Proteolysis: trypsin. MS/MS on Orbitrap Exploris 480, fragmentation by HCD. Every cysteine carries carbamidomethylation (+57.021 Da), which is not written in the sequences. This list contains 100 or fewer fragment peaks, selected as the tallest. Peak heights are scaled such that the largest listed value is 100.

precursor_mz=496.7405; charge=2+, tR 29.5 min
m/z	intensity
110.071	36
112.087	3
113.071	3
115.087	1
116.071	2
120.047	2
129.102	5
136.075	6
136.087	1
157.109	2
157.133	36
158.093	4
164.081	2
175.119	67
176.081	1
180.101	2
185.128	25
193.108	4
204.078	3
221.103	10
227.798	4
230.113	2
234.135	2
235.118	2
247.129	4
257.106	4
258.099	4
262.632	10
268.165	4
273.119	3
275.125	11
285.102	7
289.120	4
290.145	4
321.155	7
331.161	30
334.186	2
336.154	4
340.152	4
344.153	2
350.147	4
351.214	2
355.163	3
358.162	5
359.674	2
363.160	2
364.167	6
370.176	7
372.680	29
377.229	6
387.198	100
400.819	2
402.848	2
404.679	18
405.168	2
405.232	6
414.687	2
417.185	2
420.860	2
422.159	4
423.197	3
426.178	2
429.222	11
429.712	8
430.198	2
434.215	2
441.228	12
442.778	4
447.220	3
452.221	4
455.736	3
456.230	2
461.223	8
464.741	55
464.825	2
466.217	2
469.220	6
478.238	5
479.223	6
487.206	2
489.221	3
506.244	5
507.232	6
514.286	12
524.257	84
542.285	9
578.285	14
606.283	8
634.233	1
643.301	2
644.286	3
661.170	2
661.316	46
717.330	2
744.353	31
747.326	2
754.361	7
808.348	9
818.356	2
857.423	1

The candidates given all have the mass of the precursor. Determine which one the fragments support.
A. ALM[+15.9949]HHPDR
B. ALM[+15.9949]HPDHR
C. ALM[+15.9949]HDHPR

(A)
How many b and y ions does each candidate match? 15 for A, 12 for B and 12 for C.

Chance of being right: 0.99
Annotation: 110.071 (imm(H)) | 112.087 (imm(R-17)) | 157.109 (y1-18) | 157.133 (a2) | 158.093 (y1-17) | 175.119 (y1) | 185.128 (b2) | 235.118 (b4(2+)) | 247.129 (int(HH-28)) | 257.106 (int(M[+15.9949]H-28)) | 262.632 (y4(2+)) | 268.165 (b3-64) | 273.119 (y2-17) | 275.125 (int(HH)) | 285.102 (int(M[+15.9949]H)) | 290.145 (y2) | 331.161 (y5(2+)) | 350.147 (int(HPD)) | 370.176 (y3-17) | 372.680 (y6-64(2+)) | 387.198 (y3) | 404.679 (y6(2+)) | 422.159 (int(M[+15.9949]HH)) | 429.222 (y7-64(2+)) | 441.228 (a4) | 461.223 (y7(2+)) | 464.741 (parent-64(2+)) | 469.220 (b4) | 487.206 (int(HHPD)) | 506.244 (y4-18) | 507.232 (y4-17) | 524.257 (y4) | 542.285 (b5-64) | 578.285 (a5) | 606.283 (b5) | 643.301 (y5-18) | 644.286 (y5-17) | 661.316 (y5) | 744.353 (y6-64) | 754.361 (b7-64) | 808.348 (y6) | 818.356 (b7)